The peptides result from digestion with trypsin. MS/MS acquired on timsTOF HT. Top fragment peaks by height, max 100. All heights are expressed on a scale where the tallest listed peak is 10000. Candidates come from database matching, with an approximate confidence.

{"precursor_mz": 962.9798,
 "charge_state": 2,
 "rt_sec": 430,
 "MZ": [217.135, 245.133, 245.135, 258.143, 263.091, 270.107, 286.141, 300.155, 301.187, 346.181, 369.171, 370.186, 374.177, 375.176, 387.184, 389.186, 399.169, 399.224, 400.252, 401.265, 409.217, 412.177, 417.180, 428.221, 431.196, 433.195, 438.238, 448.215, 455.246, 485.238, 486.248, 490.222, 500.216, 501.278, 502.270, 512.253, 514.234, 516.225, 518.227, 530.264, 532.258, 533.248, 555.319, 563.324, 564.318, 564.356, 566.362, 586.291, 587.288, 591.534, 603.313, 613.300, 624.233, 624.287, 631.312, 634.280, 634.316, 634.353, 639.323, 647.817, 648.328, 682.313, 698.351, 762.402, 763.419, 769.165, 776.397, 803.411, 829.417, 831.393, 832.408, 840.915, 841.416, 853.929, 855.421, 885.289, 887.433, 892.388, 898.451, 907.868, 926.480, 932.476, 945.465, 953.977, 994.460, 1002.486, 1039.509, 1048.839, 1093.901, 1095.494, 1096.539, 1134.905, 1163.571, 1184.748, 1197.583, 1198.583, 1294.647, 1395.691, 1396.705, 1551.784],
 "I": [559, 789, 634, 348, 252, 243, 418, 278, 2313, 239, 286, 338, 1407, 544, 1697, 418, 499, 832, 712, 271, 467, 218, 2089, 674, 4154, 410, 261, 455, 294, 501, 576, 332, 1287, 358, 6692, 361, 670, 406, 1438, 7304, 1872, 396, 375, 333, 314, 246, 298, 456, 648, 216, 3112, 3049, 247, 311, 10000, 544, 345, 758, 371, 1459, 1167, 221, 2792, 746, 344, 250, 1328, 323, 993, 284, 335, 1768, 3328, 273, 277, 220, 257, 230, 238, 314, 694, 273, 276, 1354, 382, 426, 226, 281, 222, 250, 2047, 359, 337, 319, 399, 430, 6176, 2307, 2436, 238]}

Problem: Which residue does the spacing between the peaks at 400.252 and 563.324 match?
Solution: The step is 163.072; tyrosine (Y) has residue mass 163.063 and matches it.

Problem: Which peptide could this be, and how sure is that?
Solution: MIEGVTPTGNYQAYVGPK (confidence 0.99)

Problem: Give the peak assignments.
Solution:
  301.187 y3
  400.252 y4
  563.324 y5
  634.353 y6
  762.402 y7
  1039.509 y9
  1096.539 y10
  1197.583 y11
  1294.647 y12
  647.817 y12^2
  1395.691 y13
  698.351 y13^2
  1551.784 y15
  776.397 y15^2
  840.915 y16^2
  245.133 b2
  374.177 b3
  431.196 b4
  530.264 b5
  631.312 b6
  829.417 b8
  639.323 y12-NH3^2
  832.408 y16-NH3^2
  512.253 b5-H2O
  613.300 b6-H2O
  217.135 a2
  346.181 a3
  502.270 a5
  603.313 a6
  953.977 parent-H2O^2
  258.143 internal-GVT
  286.141 internal-EGV
  300.155 internal-IEG
  387.184 internal-EGVT
  399.224 internal-IEGV
  841.416 y16^2 iso1
  1198.583 y11 iso1
  1396.705 y13 iso1